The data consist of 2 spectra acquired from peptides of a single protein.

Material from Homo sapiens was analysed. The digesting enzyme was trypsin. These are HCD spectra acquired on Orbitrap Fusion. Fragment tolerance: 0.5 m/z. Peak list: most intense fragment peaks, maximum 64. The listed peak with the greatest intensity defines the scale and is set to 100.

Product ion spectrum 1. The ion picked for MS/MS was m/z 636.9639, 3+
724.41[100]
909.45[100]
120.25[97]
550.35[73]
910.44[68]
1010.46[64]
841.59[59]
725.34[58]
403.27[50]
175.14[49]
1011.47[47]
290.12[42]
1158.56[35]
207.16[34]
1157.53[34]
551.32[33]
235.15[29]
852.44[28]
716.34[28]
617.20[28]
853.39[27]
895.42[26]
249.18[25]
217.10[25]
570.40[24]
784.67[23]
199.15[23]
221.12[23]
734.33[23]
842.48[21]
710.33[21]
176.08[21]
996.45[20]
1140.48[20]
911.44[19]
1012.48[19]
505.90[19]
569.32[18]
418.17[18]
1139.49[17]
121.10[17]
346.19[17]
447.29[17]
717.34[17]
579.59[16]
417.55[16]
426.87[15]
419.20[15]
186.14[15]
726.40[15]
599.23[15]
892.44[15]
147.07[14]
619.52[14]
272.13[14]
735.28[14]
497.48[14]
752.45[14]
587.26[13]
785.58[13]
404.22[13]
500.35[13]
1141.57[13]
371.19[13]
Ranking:
#1 FSESTTVFTGQC[Propionamide]FIDR	strong, 90%
Matched peaks: {"y1": 175.14, "y2": 290.12, "y3": 403.27, "y4": 550.35, "y5": 724.41, "y6": 852.44, "y6^2": 426.87, "y7": 909.45, "y8": 1010.46, "y8^2": 505.90, "y9": 1157.53, "y9^2": 579.59, "b2": 235.15, "b7": 752.45, "y2-H2O": 272.13, "y7-NH3": 892.44, "y9-H2O^2": 570.40, "b2-H2O": 217.10, "b3-H2O": 346.19, "b7-H2O": 734.33, "a2": 207.16, "imm(F)": 120.25, "y3 13C": 404.22, "y4 13C": 551.32, "y5 13C": 725.34, "y7 13C": 910.44, "y8 13C": 1011.47}

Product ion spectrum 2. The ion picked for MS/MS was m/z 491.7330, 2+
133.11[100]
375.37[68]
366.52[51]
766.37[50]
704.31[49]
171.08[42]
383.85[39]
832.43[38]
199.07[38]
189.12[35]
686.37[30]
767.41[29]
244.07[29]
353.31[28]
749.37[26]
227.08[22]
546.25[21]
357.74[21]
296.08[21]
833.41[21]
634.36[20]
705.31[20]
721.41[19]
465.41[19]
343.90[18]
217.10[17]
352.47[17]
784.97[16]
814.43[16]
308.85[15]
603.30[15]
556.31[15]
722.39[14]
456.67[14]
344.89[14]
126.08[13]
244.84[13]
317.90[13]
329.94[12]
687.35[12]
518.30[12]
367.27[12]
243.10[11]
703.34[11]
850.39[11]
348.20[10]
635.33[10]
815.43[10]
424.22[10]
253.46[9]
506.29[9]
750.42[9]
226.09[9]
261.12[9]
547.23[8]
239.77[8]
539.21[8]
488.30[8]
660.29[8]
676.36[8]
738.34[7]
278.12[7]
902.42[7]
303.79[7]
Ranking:
#1 ESPLHGTQN	very strong, 99%
Matched peaks: {"y1": 133.11, "y2": 261.12, "y5": 556.31, "y7": 766.37, "y7^2": 383.85, "b2": 217.10, "b8": 850.39, "y2-H2O": 243.10, "y2-NH3": 244.07, "y5-NH3": 539.21, "y7-NH3": 749.37, "b2-H2O": 199.07, "b3-H2O": 296.08, "b5-H2O": 546.25, "b6-H2O": 603.30, "b7-H2O": 704.31, "b8-H2O": 832.43, "a2": 189.12, "b5-H2O 13C": 547.23, "b7-H2O 13C": 705.31, "y7-NH3 13C": 750.42, "y7 13C": 767.41}

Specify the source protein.
Avidin (AVD, P02701, Gallus gallus).

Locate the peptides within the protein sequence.
ESPLHGTQN (70-78), FSESTTVFTGQCFIDR (96-111).

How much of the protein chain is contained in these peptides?
That is 25 of 152 residues, so 16%.